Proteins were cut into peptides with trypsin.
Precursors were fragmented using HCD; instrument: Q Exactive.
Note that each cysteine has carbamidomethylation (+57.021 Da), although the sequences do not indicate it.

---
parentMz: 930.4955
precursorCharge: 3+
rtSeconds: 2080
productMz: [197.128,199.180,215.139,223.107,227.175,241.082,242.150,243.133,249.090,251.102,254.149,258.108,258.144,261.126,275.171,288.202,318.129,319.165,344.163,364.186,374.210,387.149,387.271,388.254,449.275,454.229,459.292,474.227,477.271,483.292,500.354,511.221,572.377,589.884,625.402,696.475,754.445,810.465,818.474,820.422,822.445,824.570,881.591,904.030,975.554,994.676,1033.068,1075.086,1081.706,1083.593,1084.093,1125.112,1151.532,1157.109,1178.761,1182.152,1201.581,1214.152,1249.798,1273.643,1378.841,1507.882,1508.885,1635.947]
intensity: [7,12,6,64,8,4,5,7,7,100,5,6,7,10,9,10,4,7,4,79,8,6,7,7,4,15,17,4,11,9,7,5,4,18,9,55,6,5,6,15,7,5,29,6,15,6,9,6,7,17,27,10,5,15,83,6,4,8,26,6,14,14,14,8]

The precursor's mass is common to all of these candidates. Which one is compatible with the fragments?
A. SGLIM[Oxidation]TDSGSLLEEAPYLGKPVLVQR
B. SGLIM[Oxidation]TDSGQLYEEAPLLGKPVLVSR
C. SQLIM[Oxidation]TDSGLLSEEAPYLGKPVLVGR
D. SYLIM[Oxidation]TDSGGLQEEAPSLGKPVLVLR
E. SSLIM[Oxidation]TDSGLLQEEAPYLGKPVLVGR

Candidate D, SYLIM[Oxidation]TDSGGLQEEAPSLGKPVLVLR. b and y ion matches: 1 for A, 9 for B, 0 for C, 24 for D and 0 for E.

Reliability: almost certain, 99%
What each peak is: {"288.202": "y2", "387.271": "y3", "500.354": "y4", "696.475": "y6", "824.570": "y7", "881.591": "y8", "994.676": "y9", "1081.706": "y10", "1178.761": "y11", "589.884": "y11^2", "1249.798": "y12", "625.402": "y12^2", "1378.841": "y13", "1507.882": "y14", "754.445": "y14^2", "1635.947": "y15", "818.474": "y15^2", "975.554": "y19^2", "1033.068": "y20^2", "1083.593": "y21^2", "1157.109": "y22^2", "251.102": "b2", "364.186": "b3", "477.271": "b4", "1075.086": "y21-NH3^2", "1125.112": "y22-CH4SO^2", "223.107": "a2", "449.275": "a4", "197.128": "internal-PV", "199.180": "internal-LI-CO", "227.175": "internal-LI", "242.150": "internal-LQ", "249.090": "internal-M[Oxidation]T", "258.108": "internal-QE", "258.144": "internal-SLG", "261.126": "internal-IM[Oxidation]", "374.210": "internal-LIM[Oxidation]", "387.149": "internal-QEE", "483.292": "internal-PSLGK", "1084.093": "y21^2 isotope", "1508.885": "y14 isotope"}